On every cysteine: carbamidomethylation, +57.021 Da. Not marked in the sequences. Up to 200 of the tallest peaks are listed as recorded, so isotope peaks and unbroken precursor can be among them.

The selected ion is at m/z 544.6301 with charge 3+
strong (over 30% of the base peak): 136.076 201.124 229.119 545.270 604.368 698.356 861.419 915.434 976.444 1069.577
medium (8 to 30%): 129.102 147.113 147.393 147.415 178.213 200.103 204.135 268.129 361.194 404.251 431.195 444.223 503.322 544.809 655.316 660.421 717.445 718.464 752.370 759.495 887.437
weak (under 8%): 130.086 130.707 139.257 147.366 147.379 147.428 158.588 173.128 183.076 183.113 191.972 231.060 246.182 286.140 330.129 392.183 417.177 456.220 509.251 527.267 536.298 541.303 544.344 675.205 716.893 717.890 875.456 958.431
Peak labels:
- y1, 147.113
- y2, 204.135
- y4, 404.251
- y5, 503.322
- y6, 604.368
- y7, 717.445
- y13²⁺, 716.893
- b2, 200.103
- b6, 655.316
- b7, 752.370
- b8, 915.434
- y1-H2O, 129.102
- y1-NH3, 130.086
- b2-NH3, 183.076
- a8, 887.437
- internal SRPD, 456.220
- imm(Y), 136.076
Candidate: AQSRPDPYLTVTVGK, 0.99
Modified residues: none
Molecular formula: C72H118N20O23
Error: +0.4 ppm
Protein match: Extended synaptotagmin-2-A isoform X1 (LOC113492714, A0A7E5VCV0)
Protein's organism: Trichoplusia ni
Precursor neutral mass: 1630.868 Da

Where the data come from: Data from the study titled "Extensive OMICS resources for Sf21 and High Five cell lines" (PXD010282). Organisms in this study: Spodoptera frugiperda and Trichoplusia ni. Experimental condition: strain: High Five; material: cells; extract: tryptic peptides, high pH reversed-phase prefractionated; method: MaxQuant Andromeda peak list, HCD FTMS. Enzyme used for proteolysis: trypsin. Processing: isotope clusters collapsed and converted to charge 1; other peaks left as measured.